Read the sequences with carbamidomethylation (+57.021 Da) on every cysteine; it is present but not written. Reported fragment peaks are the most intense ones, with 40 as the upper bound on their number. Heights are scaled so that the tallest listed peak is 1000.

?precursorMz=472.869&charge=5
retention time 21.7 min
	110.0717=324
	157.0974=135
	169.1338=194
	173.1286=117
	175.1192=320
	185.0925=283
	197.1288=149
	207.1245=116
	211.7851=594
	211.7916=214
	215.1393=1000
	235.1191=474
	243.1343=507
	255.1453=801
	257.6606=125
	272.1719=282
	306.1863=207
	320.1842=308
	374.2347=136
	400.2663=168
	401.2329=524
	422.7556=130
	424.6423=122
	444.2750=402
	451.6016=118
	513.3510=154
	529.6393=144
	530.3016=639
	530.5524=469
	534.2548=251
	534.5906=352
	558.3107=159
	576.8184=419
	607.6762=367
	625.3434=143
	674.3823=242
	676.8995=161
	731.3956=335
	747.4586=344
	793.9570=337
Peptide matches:
1. LEPSLPHPHHQVLQPHLPRK - 0.90
Formula: C108H170N34O26
Monoisotopic mass: 2359.3026 Da
Intensity explained: 33%
Backbone bonds with an ion: 8 of 19
Protein match: Insulin receptor substrate 1 (IRS1, P35568)
Measured neutral mass: 2359.309 Da
Marked peaks: 215.1393 = a2, 243.1343 = b2, 607.6762 = y15+++, 747.4586 = y6, 793.9570 = y13++, 110.0717 = Imm-H, 674.3823 = y17+++, 400.2663 = y3, 676.8995 = y11++, 513.3510 = y4, 529.6393 = y13+++, 374.2347 = y6++, 451.6016 = y11+++

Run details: The sample comes from Homo sapiens. The proteins underwent trypsin digestion. Fragmentation was done with HCD.